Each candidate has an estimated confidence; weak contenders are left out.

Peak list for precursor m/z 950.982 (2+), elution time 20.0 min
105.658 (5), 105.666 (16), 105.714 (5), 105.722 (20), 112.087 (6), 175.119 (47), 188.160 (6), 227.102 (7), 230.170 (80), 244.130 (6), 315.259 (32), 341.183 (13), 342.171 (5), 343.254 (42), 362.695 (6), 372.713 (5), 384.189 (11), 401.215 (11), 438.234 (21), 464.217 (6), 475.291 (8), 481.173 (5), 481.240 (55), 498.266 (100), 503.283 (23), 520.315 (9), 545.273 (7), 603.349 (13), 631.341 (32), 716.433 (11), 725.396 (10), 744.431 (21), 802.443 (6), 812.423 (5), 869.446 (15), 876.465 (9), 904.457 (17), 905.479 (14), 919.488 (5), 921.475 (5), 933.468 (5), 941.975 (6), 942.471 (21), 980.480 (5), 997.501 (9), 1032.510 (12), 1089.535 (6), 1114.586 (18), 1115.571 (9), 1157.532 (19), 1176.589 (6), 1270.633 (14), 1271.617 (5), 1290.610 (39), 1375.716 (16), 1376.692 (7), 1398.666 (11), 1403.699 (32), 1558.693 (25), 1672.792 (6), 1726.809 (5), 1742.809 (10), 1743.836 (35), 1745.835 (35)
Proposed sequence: [+229.1629]-LC[+57.0215]QLC[+57.0215]QGSGGIPPER
Match confidence: 99%
PTMs: a TMT 6/10/11-plex tag on the N-terminus, carbamidomethylation on C2 and carbamidomethylation on C5
Formula: C76[13C]4H134N23[15N]O25S2
Bond coverage: 12 of 14
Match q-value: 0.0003
Measured neutral mass: 1899.949 Da
Residues whose order the peaks leave open: P13-E14
Fragment annotation: 175.119 -> y1; 401.215 -> y3; 498.266 -> y4; 725.396 -> y7; 812.423 -> y8; 869.446 -> y9; 997.501 -> y10; 1157.532 -> y11; 1270.633 -> y12; 1398.666 -> y13; 1558.693 -> y14; 343.254 -> b1; 503.283 -> b2; 631.341 -> b3; 744.431 -> b4; 904.457 -> b5; 1032.510 -> b6; 1089.535 -> b7; 1290.610 -> b10; 1403.699 -> b11; 384.189 -> y3-NH3; 481.240 -> y4-NH3; 980.480 -> y10-NH3; 315.259 -> a1; 475.291 -> a2; 603.349 -> a3; 716.433 -> a4; 876.465 -> a5; 941.975 -> precursor-H2O++; 942.471 -> precursor-NH3++; 227.102 -> int. PE; 112.087 -> imm(R-NH3); 230.170 -> cleaved tag

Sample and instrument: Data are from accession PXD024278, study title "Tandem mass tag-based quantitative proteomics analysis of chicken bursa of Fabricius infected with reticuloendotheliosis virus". Species sampled: Gallus gallus. Enzyme used for proteolysis: trypsin. Acquisition: HCD on Q Exactive Plus.